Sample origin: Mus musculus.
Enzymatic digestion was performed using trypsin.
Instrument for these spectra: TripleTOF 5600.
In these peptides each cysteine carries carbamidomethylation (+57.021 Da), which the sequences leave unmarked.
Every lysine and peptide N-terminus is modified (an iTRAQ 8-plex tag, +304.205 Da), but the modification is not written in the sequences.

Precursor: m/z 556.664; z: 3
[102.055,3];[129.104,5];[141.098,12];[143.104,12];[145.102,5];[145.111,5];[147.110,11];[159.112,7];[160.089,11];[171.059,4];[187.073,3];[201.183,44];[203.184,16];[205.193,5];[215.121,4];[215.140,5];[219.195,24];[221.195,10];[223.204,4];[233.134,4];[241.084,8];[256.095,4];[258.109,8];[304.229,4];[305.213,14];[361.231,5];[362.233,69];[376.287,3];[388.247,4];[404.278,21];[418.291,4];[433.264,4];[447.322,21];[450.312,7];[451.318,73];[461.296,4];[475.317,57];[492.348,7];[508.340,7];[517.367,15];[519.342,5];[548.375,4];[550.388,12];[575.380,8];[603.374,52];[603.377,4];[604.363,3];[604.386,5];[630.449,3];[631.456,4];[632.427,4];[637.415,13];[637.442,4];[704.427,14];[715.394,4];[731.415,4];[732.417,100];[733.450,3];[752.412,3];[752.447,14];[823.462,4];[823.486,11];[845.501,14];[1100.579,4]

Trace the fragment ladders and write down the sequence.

The precursor at m/z 556.664, charge 3+, has a neutral mass of 1666.970 Da.

y ladder from the C-terminus, baseline water + proton = 19.018:
y1 451.318: +432.300 = K(+304.21)
y2 550.388: +99.070 = V
y3 637.415: +87.027 = S
y4 752.447: +115.032 = D
y5 823.486: +71.039 = A
Gap from the last y ion to MH+: 844.49 = a gap, not read here

b ions: N-terminus first, starting mass one proton (1.007):
b1 362.233: +361.226 = G with the terminal +304.21
b2 475.317: +113.084 = L/I
b3 603.377: +128.060 = Q
b4 732.417: +129.040 = E
b5 845.501: +113.084 = L/I

matched_peptide = GIQEIADSVK; calculated_mass = 1666.972 Da. Note that the steps do not separate L from I.

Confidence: 99%
Explained peaks: [(451.318, "y1"), (550.388, "y2"), (637.415, "y3"), (752.447, "y4"), (823.486, "y5"), (362.233, "b1"), (475.317, "b2"), (603.377, "b3"), (732.417, "b4"), (845.501, "b5"), (715.394, "b4-17"), (1100.579, "b8-18"), (447.322, "a2"), (575.380, "a3"), (704.427, "a4"), (187.073, "internal AD"), (258.109, "internal QE"), (102.055, "imm. E"), (305.213, "tag ion")]